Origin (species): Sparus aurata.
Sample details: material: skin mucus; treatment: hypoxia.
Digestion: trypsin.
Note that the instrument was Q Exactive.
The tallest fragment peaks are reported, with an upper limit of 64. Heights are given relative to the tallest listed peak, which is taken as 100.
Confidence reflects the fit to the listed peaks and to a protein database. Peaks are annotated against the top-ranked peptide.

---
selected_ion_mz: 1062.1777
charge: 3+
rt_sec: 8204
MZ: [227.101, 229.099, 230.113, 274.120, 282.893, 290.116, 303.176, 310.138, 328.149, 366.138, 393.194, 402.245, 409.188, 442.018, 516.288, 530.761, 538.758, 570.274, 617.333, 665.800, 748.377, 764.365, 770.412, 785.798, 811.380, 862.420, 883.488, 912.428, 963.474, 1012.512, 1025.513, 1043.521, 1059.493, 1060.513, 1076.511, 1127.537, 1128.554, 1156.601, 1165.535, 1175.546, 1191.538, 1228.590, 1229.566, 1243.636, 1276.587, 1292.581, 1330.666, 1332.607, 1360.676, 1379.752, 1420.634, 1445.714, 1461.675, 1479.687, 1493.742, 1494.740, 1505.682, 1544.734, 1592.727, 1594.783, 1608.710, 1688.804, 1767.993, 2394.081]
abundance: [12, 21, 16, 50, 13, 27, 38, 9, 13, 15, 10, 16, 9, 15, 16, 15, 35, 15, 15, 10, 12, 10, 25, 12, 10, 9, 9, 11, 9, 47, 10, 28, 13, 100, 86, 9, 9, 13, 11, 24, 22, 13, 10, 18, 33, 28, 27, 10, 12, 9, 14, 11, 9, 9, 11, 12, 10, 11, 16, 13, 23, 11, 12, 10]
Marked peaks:
ion	m/z
y2	303.176
y3	402.245
y4	516.288
y5	617.333
y6	748.377
y8	963.474
y9	1060.513
y9(2+)	530.761
y10	1175.546
y11	1276.587
y13	1505.682
y14	1592.727
b3	290.116
b14	1479.687
y15-NH3	1688.804
b14-H2O	1461.675
int. PET-H2O	310.138
int. PET	328.149
int. PETLE	570.274
Putative peptide: AAM[Oxidation]FPETLETGTTILSTQTDPSQMTNVQR
Confidence in the match: low, 50%
Close rivals: AAMFPETLETGTTILSTQTDPSQM[Oxidation]TNVQR - low, 40%
Protein: Junction plakoglobin a (JUP, A0A671TTF4) | Residues: 74-102 | Organism: Sparus aurata